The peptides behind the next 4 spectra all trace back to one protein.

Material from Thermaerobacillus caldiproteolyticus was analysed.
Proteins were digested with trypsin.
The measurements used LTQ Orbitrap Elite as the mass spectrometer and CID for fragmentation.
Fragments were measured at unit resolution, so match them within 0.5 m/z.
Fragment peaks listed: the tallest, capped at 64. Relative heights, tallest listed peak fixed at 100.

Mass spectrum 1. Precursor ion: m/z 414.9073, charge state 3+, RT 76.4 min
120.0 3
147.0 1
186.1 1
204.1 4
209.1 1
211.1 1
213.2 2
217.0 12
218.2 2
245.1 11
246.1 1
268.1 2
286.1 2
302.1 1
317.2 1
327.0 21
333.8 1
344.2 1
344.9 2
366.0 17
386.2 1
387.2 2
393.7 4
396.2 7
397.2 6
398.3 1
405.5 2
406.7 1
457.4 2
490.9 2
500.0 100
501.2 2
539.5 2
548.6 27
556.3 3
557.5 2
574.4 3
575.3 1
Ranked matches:
- FPPDVIGKLEK (near certain, 98%)
Peak labels:
a2+	217.0
b2+	245.1
y10+++	366.0
y7++	393.7
y9++	500.0
y10++	548.6
b5+	556.3
y5+	574.4
y5+ M+1	575.3

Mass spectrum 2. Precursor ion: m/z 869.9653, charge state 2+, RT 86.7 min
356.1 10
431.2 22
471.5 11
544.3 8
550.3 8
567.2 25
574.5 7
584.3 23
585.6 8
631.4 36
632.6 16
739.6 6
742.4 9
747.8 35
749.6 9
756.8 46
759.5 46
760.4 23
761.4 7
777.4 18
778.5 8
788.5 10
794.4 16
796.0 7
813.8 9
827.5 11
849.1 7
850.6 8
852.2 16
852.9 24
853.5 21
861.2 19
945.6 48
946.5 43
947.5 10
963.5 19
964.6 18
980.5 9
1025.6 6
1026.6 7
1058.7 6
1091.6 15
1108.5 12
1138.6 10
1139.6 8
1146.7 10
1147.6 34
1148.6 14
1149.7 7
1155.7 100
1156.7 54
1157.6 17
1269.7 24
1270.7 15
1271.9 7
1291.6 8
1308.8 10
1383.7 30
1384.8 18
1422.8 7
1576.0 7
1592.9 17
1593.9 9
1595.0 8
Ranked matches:
- NLQNNPIWQSINAVK (near certain, 99%)
Peak labels:
b3+	356.1
y4+	431.2
y5+	544.3
b5-NH3+	567.2
b5+	584.3
y6+	631.4
y7-NH3+	742.4
y13++	756.8
y7+	759.5
y7+ M+1	760.4
b7-NH3+	777.4
b7-NH3+ M+1	778.5
b7+	794.4
precursor-H2O++	861.2
y8+	945.6
b8-NH3+	963.5
b8+	980.5
y9+	1058.7
b9-NH3+	1091.6
b9+	1108.5
y10-NH3+	1138.6
y10-NH3+ M+1	1139.6
y10+	1155.7
y10+ M+1	1156.7
y11+	1269.7
y11+ M+1	1270.7
b11-NH3+	1291.6
b11+	1308.8
y12+	1383.7
y12+ M+1	1384.8
b12+	1422.8
b14-NH3+	1576.0
b14+	1592.9
b14+ M+1	1593.9

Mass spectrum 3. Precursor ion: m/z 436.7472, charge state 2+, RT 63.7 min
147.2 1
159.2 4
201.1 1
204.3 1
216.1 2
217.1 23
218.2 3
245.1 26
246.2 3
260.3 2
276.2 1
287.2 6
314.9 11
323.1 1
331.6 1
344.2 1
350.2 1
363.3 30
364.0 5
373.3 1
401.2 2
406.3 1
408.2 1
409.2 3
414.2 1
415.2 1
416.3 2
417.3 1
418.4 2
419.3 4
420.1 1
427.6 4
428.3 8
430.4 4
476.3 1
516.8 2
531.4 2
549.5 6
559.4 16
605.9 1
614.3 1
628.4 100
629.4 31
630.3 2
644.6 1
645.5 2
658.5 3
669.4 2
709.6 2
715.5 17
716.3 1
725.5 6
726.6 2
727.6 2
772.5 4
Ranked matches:
- FPPDVIGK (near certain, 99%)
Peak labels:
a2+	217.1
b2+	245.1
y6++	314.9
y7++	363.3
y4+	416.3
y6+	628.4
y6+ M+1	629.4
y7+	725.5
y7+ M+1	726.6

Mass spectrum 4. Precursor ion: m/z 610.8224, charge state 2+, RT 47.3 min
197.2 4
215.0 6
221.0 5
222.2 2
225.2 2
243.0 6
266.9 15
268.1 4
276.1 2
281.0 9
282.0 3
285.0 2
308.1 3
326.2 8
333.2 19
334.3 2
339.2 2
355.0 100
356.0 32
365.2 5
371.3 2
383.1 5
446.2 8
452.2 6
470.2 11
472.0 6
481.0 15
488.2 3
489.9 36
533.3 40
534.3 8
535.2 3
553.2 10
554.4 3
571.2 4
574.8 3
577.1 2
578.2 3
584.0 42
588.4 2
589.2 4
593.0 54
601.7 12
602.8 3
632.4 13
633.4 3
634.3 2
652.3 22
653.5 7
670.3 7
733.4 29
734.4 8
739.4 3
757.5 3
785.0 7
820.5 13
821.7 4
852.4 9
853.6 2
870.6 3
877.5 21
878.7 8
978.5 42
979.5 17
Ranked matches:
- EITGSTVSIGEK (near certain, 99%)
Peak labels:
a2+	215.0
b2-H2O+	225.2
y2+	276.1
b3-H2O+	326.2
y3+	333.2
b4-H2O+	383.1
y4+	446.2
b5-H2O+	470.2
y10-H2O++	481.0
b5+	488.2
y10++	489.9
y5+	533.3
y5+ M+1	534.3
b6-H2O+	571.2
b6+	589.2
precursor-H2O++	601.7
y6+	632.4
y6+ M+1	633.4
b7-H2O+	670.3
y7+	733.4
y7+ M+1	734.4
y8+	820.5
y8+ M+1	821.7
y9+	877.5
y10+	978.5
y10+ M+1	979.5

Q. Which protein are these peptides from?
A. Iron complex transport system substrate-binding protein (HNR31_001418, A0A7V9Z5X2).

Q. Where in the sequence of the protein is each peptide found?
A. EITGSTVSIGEK (107-118), FPPDVIGK (140-147), FPPDVIGKLEK (140-150), NLQNNPIWQSINAVK (283-297).

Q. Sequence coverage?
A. covered=38; length=332 residues; coverage=11%